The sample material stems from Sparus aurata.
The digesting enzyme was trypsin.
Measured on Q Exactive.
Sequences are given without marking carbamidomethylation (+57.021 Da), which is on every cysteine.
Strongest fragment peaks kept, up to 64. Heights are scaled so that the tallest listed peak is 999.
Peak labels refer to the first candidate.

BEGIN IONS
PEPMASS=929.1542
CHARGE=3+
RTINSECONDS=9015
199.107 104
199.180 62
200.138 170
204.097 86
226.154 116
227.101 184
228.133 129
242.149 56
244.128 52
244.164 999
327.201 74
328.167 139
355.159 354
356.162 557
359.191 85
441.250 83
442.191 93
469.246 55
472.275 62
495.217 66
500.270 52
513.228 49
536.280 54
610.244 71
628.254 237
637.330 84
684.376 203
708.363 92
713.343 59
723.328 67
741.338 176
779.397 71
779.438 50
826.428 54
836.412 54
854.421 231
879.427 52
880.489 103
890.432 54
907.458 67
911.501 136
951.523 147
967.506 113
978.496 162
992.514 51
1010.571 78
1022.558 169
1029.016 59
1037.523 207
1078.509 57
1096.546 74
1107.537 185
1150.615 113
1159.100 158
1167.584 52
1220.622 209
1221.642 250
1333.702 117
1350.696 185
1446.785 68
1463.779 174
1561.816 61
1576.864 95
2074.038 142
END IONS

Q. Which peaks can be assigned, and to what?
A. y2 244.16, y3 359.19, y4 472.28, y7 779.44, y8 880.49, y9 951.52, y10 1022.56, y11 1150.62, y12 1221.64, y13 1350.70, y14 1463.78, y15 1576.86, y22^2 1159.10, b3 356.16, b4 469.25, y2-18 226.15, a3 328.17, a4 441.25, internal-PE-28 199.11, internal-PE 227.10, internal-AAT 244.13, internal-PEQ 355.16, internal-PEQS 442.19, internal-PEQSA 513.23, internal-PEQSAD 628.25

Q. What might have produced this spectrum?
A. [Gln->pyro-Glu]-QMLLPEQSADLLLEAQAATGHIIDPK
Reliability: 99%

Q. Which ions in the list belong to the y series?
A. y2, y3, y4, y7, y8, y9, y10, y11, y12, y13, y14, y15 and y22.

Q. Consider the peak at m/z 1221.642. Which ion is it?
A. Peak at m/z 1221.642, assigned y12: the last 12 residues (AQAATGHIIDPK), charge 1+.